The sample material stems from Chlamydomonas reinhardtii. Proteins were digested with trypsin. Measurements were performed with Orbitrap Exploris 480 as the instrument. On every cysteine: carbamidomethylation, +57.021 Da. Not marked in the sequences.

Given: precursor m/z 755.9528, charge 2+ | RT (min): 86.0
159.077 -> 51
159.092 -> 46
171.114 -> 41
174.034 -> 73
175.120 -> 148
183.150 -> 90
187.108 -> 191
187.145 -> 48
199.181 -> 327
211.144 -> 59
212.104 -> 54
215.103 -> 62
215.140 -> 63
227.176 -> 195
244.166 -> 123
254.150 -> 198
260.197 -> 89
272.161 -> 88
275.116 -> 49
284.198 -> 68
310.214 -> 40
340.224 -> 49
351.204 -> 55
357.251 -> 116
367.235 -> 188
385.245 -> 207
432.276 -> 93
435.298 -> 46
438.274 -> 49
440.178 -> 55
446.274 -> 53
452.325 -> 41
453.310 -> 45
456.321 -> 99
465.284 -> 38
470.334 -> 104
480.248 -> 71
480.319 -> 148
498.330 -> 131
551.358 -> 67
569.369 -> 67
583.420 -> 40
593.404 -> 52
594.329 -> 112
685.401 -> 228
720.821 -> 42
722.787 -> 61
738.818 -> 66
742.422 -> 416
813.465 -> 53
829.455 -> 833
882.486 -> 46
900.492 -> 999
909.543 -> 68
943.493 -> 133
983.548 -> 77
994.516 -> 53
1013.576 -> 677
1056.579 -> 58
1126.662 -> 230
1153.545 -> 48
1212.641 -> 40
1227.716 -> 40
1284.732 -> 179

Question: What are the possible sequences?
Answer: LLGTLLASGPAAASLR (prob. 99%)

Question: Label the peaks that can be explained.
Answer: int(GT) (159.077), int(LG) (171.114), y1 (175.120), int(TL-CO) (187.145), a2 (199.181), int(TL) (215.140), b2 (227.176), int(LGT-H2O) (254.150), int(LGT) (272.161), b3 (284.198), a4 (357.251), b4-H2O (367.235), b4 (385.245), y4 (446.274), a5 (470.334), b5-H2O (480.319), b5 (498.330), b6-H2O (593.404), y7 (685.401), y8 (742.422), y9 (829.455), y10-H2O (882.486), y10 (900.492), y11 (1013.576), y12 (1126.662), y13 (1227.716), y14 (1284.732)

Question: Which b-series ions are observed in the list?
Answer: b2, b3, b4 and b5.

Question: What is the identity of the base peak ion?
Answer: The peak at m/z 900.492 is y10: the last 10 residues (ASGPAAASLR), charge 1+.